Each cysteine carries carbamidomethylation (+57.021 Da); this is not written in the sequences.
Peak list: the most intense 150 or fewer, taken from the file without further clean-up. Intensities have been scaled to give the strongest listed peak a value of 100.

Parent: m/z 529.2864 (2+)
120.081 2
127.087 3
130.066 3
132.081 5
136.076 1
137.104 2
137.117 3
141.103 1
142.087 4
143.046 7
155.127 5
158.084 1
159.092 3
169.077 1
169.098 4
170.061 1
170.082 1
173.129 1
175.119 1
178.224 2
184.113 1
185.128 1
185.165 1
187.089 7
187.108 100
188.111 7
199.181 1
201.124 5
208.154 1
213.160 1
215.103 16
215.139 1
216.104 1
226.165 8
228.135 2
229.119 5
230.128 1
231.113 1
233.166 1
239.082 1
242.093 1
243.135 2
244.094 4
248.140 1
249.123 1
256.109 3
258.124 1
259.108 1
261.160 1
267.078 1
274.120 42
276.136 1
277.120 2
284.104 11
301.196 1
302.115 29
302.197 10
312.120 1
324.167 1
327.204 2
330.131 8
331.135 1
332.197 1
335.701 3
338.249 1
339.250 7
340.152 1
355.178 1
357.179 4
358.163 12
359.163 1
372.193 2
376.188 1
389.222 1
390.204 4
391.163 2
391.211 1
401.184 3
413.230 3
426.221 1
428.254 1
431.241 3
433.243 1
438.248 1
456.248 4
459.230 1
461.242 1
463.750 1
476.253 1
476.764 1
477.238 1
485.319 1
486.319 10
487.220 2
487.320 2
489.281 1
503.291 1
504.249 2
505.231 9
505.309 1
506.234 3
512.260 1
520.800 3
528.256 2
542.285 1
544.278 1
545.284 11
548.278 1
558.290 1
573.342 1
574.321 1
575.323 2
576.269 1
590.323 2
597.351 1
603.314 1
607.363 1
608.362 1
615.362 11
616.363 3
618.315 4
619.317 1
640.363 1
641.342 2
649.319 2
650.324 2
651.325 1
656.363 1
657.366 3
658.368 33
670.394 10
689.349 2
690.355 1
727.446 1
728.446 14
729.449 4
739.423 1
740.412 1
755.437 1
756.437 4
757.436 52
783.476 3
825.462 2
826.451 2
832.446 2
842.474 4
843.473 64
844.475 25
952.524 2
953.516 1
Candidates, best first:
  DVDLEFLAK[Label:13C(6)15N(2)] (prob. 99%)
Modified residues: a heavy SILAC label on K9 | Share of listed intensity explained: 49% | Bonds covered: 7 of 8 | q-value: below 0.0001 | Protein's organism: Homo sapiens | Residues whose order the peaks leave open: D1-V2
What each peak is: a2+ (187.108), y7+ (843.473), y7+ M+1 (844.475), b2+ (215.103), y6+ (728.446), internal DLE (358.163), y5+ (615.362), y4+ (486.319), internal DLEF (505.231), b3+ (330.131), y2+ (226.165), a2+ M+1 (188.111), y3+ (339.250), internal DL-CO (201.124), y1+ (155.127), internal DL (229.119), y6+ M+1 (729.449), internal LEF (390.204), y1-H2O+ (137.117), internal DLEF M+1 (506.234), y5+ M+1 (616.363), internal EF (277.120), y7-H2O+ (825.462), imm. F (120.081), internal LEF-H2O (372.193), internal LE (243.135), y7-NH3+ (826.451), y4+ M+1 (487.320), y5-H2O+ (597.351), internal DLE M+1 (359.163), internal FL (261.160), internal LA (185.128), b3+ M+1 (331.135), internal EF-CO (249.123), internal FL-CO (233.166), y2-H2O+ (208.154), internal DLE-H2O (340.152), b2+ M+1 (216.104), internal EFLA (461.242), internal LE-CO (215.139), internal FLA (332.197), internal LEF M+1 (391.211), internal LEFL (503.291), b3-H2O+ (312.120), internal EF-H2O (259.108)

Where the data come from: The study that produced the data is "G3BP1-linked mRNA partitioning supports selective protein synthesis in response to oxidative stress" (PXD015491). Organism of origin: Homo sapiens. Conditions of this sample: strain: PC-3; material: cells; extract: streptavidin pull-down of APEX-biotinylated proteins; silac mix: light empty-vector APEX control and heavy APEX-G3BP1. The proteins were cleaved with trypsin. The instrument in this experiment was Orbitrap Fusion Lumos; ions were fragmented by HCD.